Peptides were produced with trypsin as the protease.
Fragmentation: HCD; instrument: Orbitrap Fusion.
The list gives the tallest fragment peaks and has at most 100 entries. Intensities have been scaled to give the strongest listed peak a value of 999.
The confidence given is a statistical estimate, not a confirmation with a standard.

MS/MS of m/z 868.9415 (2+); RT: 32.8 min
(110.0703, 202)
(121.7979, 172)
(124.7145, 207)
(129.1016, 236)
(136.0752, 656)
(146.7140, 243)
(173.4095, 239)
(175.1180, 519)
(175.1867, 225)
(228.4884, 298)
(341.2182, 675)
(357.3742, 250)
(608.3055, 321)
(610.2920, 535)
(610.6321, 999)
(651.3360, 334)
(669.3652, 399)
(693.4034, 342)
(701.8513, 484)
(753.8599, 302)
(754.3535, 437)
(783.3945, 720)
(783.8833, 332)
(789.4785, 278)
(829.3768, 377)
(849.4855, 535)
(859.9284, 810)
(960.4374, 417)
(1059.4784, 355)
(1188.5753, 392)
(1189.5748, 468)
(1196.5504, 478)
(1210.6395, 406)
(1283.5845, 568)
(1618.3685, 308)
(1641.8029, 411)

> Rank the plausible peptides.
* IVQLSHVMDSHVSER | secure

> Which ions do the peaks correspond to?
- imm(H), 110.0703
- y1, 175.1180
- b3, 341.2182
- y5-17, 610.2920
- y13-18^2, 753.8599
- y13-17^2, 754.3535
- y7, 829.3768
- precursor-18^2, 859.9284
- y8, 960.4374
- y9, 1059.4784
- y10, 1196.5504
- y11, 1283.5845

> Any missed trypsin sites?
It has none.